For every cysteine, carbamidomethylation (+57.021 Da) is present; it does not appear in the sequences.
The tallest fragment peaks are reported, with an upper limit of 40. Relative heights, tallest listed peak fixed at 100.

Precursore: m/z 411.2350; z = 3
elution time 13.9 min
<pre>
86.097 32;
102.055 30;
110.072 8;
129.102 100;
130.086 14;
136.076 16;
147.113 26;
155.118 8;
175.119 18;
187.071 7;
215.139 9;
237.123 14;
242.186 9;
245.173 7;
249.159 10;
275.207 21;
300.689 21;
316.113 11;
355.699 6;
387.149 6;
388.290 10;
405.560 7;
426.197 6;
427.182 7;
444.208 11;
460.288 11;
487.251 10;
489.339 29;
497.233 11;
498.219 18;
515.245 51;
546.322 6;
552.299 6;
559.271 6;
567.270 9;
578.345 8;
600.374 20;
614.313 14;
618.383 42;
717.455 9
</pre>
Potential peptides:
- KADEAVETLKK [very high]
Calculated mass: 1230.6820 Da | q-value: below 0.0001 | Source protein: MICOS complex subunit MIC60 (100123668, A0A7M7LUE4) | Location: 298-308 | Taxon: Nasonia vitripennis | Precursor neutral mass: 1230.683 Da
Annotation: 86.097 immonium L/I; 102.055 immonium E; 129.102 y1-H2O; 130.086 y1-NH3; 147.113 y1; 187.071 AD internal; 215.139 TL internal; 242.186 LK internal; 245.173 y4²⁺; 275.207 y2; 300.689 y5-H2O²⁺; 316.113 ADE internal; 387.149 ADEA internal; 388.290 y3; 405.560 p-NH3³⁺; 426.197 b4-H2O; 427.182 b4-NH3; 444.208 b4; 487.251 a5; 489.339 y4; 497.233 b5-H2O; 498.219 b5-NH3; 515.245 b5; 552.299 y10²⁺; 600.374 y5-H2O; 614.313 b6; 618.383 y5; 717.455 y6

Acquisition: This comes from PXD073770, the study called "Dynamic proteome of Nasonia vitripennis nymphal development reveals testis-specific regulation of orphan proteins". The biological source of the sample is Nasonia vitripennis. The proteins had been digested by trypsin. These spectra were measured on Q Exactive HF.